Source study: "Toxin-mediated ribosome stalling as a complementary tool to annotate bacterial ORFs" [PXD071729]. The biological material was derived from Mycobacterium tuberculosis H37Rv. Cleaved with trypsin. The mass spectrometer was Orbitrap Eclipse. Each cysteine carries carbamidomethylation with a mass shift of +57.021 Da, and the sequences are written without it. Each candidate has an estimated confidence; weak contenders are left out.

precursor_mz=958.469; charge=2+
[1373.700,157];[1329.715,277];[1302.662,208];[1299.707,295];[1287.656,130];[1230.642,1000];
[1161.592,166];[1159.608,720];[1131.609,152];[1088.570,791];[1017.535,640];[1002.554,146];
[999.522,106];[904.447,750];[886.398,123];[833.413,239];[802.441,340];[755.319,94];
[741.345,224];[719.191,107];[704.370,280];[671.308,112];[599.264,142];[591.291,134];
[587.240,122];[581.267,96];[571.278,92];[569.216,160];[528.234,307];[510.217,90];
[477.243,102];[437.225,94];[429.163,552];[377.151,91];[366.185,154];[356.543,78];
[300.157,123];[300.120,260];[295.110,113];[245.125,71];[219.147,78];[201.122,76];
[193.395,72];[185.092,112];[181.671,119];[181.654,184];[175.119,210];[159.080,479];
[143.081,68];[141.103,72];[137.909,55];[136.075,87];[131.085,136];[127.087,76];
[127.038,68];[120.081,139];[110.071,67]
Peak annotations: y1 = 175.119; y5 = 477.243; y6 = 591.291; y7 = 704.370; y8 = 833.413; y9 = 904.447; y10 = 1017.535; y11 = 1088.570; y12 = 1159.608; y13 = 1230.642; y14 = 1329.715; b6 = 587.240; y2-NH3 = 245.125; y10-H2O = 999.522; b6-H2O = 569.216; AA internal = 143.081; PS internal = 185.092; PSD internal = 300.120; EVA internal = 300.157; PSDE internal = 429.163; PSDEV internal = 528.234; PSDEVA internal = 599.264
Top candidate: SAPSDEVAAAIAELNASGSR
Estimated probability: 0.99
Modified residues: none; Share of listed intensity explained: 60%; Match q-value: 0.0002; From protein: Phenolphthiocerol/phthiocerol polyketide synthase subunit C (ppsC, P96202); Protein positions: 1835-1854; Taxon: Mycobacterium tuberculosis; Measured neutral mass: 1914.923 Da; Order not shown by the fragments: S1-E6, A16-S19